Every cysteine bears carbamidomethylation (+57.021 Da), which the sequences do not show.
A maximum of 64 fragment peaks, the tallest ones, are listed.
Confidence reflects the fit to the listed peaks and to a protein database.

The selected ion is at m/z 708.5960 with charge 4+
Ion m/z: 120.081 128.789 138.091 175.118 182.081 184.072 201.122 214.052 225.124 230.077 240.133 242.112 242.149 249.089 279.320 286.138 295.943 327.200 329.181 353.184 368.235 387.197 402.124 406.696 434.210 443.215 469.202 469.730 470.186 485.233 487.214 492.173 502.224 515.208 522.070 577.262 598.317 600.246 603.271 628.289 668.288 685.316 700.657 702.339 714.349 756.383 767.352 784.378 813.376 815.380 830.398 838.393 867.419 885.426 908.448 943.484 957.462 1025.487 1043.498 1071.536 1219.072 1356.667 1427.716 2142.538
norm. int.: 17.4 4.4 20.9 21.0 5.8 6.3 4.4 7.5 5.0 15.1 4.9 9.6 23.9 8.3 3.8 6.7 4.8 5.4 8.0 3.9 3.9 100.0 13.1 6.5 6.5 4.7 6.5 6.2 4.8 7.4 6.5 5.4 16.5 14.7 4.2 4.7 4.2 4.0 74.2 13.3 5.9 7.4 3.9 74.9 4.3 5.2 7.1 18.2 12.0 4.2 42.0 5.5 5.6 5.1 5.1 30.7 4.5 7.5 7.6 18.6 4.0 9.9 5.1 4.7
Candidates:
- NDDGLLGVTASITM[Oxidation]AN[Deamidated]GIQLQVTDPDR | 95%
Modified residues: oxidation on M14 and deamidation on N16
Chemical formula: C117H195N33O46S
Explained intensity: 76%
Bonds covered: 19 of 26
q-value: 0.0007
Protein: Uncharacterized protein (NVIE_016740, A0A060HS03)
Residues: 328-354
Species: Nitrososphaera viennensis
Fragment assignments:
175.118: y1
201.122: VT internal
230.077: b2
242.149: IQ internal
249.089: TM[Oxidation] internal
286.138: DGL internal
329.181: QVT internal
387.197: y3
402.124: b4
406.696: y7-H2O++
487.214: a5
502.224: y4
515.208: b5
603.271: y5
628.289: b6
668.288: b7-NH3
685.316: b7
702.339: y6
714.349: y13++
756.383: a8
767.352: b8-NH3
784.378: b8
813.376: y7-NH3
830.398: y7
838.393: y15++
867.419: b9-H2O
885.426: b9
943.484: y8
1025.487: b11-H2O
1043.498: b11
1071.536: y9
1356.667: y12
1427.716: y13

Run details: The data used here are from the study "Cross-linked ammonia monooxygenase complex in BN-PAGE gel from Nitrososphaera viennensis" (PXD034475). Taxonomy: Nitrososphaera viennensis EN76. Sample details: strain: EN76; material: membrane protein complex (ammonia monooxygenase band); treatment: DSSO cross-linking; medium: freshwater medium with ammonium chloride and pyruvate, continuous culture; extract: DDM membrane extract, BN-PAGE band 7. The proteins were cleaved with trypsin. The instrument was Q Exactive HF, and the fragmentation method was HCD.